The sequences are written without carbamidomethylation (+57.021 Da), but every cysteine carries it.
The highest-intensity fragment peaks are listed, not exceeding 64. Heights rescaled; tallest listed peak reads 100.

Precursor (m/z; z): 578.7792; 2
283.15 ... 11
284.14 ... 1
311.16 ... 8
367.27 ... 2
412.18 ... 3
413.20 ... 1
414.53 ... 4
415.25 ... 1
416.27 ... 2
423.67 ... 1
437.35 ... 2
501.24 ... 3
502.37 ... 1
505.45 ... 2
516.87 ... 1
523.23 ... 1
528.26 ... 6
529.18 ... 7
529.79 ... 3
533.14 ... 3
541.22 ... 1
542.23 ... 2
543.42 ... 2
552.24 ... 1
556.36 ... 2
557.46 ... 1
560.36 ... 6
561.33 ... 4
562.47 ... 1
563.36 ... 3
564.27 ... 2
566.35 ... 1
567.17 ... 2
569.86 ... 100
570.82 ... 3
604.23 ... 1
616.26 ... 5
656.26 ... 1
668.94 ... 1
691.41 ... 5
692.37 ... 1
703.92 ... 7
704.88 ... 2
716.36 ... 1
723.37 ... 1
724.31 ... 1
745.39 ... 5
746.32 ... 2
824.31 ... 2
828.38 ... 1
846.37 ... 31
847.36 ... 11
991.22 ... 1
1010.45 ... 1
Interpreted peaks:
- 283.15: a2
- 311.16: b2
- 412.18: b3
- 413.20: b3 M+1
- 501.24: y5
- 569.86: precursor-H2O(2+)
- 616.26: y6
- 745.39: y7
- 746.32: y7 M+1
- 846.37: y8
- 847.36: y8 M+1
Proposed sequence: FYTEDSPGIK 0.99
Molecular formula: C53H77N11O18
Calculated monoisotopic mass: 1155.5448 Da
Mass error: -0.8 ppm
Bonds covered: 4 of 9
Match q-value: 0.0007

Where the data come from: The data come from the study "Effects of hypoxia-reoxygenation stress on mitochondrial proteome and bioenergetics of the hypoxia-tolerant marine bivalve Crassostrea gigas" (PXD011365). The material is from Magallana gigas. The sample: material: gill mitochondria; extract: phosphoprotein-enriched mitochondrial proteins. The digestion used trypsin. Fragments were measured at unit resolution, so match them within 0.5 m/z.